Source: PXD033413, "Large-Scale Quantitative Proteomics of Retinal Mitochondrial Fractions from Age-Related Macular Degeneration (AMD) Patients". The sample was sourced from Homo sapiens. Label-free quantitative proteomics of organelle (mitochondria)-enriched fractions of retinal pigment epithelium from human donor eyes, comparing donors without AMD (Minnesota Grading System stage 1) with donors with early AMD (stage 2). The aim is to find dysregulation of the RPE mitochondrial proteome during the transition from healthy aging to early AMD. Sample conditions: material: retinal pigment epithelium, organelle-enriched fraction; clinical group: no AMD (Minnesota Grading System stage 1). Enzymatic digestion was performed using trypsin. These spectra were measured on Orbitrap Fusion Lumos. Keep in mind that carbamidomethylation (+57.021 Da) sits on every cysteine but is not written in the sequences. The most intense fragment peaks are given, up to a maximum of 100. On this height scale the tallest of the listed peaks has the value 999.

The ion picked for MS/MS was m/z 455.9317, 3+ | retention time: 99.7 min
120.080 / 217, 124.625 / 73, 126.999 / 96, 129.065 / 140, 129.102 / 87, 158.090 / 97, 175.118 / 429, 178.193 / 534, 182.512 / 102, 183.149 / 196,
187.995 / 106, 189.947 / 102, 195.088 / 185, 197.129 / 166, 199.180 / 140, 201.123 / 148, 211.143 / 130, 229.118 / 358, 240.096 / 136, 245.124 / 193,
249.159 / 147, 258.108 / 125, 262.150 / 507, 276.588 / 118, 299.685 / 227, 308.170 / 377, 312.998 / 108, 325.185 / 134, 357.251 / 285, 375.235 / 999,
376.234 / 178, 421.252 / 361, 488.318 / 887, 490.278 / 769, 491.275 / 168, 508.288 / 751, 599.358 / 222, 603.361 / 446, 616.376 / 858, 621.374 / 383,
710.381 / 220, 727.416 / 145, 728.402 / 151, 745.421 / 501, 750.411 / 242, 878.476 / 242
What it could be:
- HGILSIEQLISR | 99%
Theoretical neutral mass: 1364.7776 Da
Precursor mass error: -3.2 ppm
Backbone bonds with an ion: 10 of 11
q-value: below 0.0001
Protein's organism: Homo sapiens
Annotation:
y1-NH3	158.090
y1	175.118
b2	195.088
int(LS)	201.123
int(EQ-H2O)	240.096
y2-NH3	245.124
int(EQ)	258.108
y2	262.150
y5-H2O²⁺	299.685
b3	308.170
y3	375.235
b4	421.252
y4	488.318
b5-H2O	490.278
b5	508.288
b6-H2O	603.361
y5	616.376
b6	621.374
y6-H2O	727.416
y6	745.421
b7	750.411
b8	878.476